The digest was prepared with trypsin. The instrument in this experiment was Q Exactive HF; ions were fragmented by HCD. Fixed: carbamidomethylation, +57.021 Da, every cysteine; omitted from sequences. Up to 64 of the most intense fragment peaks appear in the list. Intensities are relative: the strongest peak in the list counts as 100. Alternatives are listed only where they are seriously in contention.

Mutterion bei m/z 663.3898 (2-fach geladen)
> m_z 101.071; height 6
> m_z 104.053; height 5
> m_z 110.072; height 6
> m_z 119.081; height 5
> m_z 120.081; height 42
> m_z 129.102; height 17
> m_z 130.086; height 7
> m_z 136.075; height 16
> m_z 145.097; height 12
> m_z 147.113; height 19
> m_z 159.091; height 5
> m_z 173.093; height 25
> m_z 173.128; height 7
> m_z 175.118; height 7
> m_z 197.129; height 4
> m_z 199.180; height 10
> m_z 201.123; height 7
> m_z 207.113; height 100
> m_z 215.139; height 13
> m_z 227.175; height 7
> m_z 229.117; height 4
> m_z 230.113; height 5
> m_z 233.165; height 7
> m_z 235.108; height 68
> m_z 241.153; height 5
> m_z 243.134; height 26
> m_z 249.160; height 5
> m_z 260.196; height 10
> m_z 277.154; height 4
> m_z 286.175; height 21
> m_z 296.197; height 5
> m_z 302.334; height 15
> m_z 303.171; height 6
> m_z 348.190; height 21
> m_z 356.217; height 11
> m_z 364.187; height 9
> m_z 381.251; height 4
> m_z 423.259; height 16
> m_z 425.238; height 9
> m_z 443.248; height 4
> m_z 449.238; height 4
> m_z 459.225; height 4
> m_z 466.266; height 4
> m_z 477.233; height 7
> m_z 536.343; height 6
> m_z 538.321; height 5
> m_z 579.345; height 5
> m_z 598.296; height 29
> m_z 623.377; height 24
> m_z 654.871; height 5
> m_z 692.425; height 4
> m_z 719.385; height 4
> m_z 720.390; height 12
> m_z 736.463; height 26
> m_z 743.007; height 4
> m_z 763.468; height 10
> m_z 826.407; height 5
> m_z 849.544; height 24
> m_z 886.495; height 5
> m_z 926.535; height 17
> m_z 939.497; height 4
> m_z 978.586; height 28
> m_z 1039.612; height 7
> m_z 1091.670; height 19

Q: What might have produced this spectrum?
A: SFLELISLYIK
Confidence: 99%

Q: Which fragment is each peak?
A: 120.08 imm(F); 129.10 y1-H2O; 130.09 y1-NH3; 136.08 imm(Y); 147.11 y1; 173.13 int IS-CO; 199.18 int LI-CO; 201.12 int IS; 207.11 a2; 215.14 int LE-CO; 227.18 int LI; 235.11 b2; 243.13 int LE; 249.16 int LY-CO; 260.20 y2; 277.15 int LY; 348.19 b3; 356.22 int LEL; 364.19 int SLY; 423.26 y3; 443.25 int ELIS; 449.24 a4; 459.23 b4-H2O; 477.23 b4; 536.34 y4; 623.38 y5; 654.87 precursor-NH3^2+; 736.46 y6; 849.54 y7; 978.59 y8; 1091.67 y9

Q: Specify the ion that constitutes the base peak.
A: The identity of the m/z 207.113 peak is a2: the first 2 residues (SF), charge 1+, minus CO.

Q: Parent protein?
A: Dynein heavy chain (QR46_2868, A0A132NSU9), residues 1064 to 1074.

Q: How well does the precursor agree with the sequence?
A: From the calculated m/z, 663.3894, an error of +0.6 ppm follows.